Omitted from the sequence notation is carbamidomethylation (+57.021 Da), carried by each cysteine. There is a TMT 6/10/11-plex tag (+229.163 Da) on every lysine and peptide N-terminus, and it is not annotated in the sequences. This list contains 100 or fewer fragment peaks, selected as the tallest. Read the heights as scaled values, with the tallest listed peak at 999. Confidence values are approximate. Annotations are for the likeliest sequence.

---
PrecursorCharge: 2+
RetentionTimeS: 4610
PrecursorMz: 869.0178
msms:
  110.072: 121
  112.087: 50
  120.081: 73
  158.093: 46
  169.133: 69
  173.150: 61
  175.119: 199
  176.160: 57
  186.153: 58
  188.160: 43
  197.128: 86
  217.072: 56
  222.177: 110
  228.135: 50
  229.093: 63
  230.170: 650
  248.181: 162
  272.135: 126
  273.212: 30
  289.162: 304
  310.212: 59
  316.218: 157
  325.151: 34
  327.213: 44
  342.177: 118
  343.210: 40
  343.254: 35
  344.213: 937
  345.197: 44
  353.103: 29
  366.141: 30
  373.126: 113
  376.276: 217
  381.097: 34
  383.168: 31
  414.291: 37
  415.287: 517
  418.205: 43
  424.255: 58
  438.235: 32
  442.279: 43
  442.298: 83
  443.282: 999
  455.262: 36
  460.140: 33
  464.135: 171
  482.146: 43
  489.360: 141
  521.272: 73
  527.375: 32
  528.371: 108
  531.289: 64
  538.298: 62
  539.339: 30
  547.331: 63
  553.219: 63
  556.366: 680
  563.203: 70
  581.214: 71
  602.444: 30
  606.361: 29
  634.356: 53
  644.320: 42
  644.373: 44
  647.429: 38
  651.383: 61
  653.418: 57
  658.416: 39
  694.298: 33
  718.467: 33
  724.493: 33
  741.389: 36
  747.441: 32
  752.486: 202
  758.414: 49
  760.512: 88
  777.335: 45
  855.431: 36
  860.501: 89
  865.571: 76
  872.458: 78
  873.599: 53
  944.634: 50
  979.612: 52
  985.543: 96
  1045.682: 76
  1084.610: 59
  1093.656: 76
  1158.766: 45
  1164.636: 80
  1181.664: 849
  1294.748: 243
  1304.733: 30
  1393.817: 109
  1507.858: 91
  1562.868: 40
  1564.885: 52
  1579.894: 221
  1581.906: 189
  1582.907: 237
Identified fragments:
175.119 → y1+
289.162 → y2+
418.205 → y3+
531.289 → y4+
644.373 → y5+
758.414 → y6+
872.458 → y7+
985.543 → y8+
1084.610 → y9+
1181.664 → y10+
1294.748 → y11+
1393.817 → y12+
344.213 → b1+
443.282 → b2+
556.366 → b3+
653.418 → b4+
752.486 → b5+
865.571 → b6+
979.612 → b7+
1093.656 → b8+
158.093 → y1-NH3+
272.135 → y2-NH3+
741.389 → y6-NH3+
855.431 → y7-NH3+
1164.636 → y10-NH3+
539.339 → b3-NH3+
316.218 → a1+
415.287 → a2+
528.371 → a3+
724.493 → a5+
860.501 → p-NH3++
169.133 → PV-CO internal
197.128 → PV internal
228.135 → LN internal
229.093 → NN internal
310.212 → VLP internal
342.177 → LNN internal
424.255 → PVLN internal
455.262 → LNNL internal
538.298 → PVLNN internal
651.383 → PVLNNL internal
112.087 → immonium R-NH3
230.170 → tag ion
Hits:
#1 NVLPVLNNLLENR (very high)
Formula: C74[13C]4H134N21[15N]O22 | Calculated mass: 1736.0148 Da | Bonds covered: 12 of 12 | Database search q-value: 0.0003 | Species: Mus musculus | Stretches of unproven order: none

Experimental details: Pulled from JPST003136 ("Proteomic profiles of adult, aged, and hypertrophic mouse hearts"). Organism of origin: Mus musculus. The sample: strain: C57BL/6J; material: heart left ventricle. Digestion of the proteins employed trypsin. Instrument used: Q Exactive. Fragmentation used: HCD.